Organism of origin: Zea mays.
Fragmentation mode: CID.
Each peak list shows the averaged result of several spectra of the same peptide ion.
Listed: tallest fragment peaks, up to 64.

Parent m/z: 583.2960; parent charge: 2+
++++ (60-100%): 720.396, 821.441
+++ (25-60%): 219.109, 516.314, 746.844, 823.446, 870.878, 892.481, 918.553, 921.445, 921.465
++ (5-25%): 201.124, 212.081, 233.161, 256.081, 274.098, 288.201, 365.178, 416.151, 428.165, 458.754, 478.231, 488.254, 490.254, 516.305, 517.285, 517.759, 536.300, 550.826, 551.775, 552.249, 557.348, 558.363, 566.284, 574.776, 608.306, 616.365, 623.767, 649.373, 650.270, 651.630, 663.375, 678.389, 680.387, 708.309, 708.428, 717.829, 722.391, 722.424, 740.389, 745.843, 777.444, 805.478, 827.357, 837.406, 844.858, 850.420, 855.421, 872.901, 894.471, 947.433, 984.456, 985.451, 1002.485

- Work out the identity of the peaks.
  y2 (288.20); y4 (516.31); y5 (663.38); y6 (720.40); y7 (821.44); y8 (892.48); b3 (274.10); b7 (650.27); y9-H2O++ (488.25); b5-H2O (428.17); parent-NH3++ (574.78)

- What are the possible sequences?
  DGTATGFLDIR
Conf.: firm, 99%

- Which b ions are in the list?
  b3 and b7.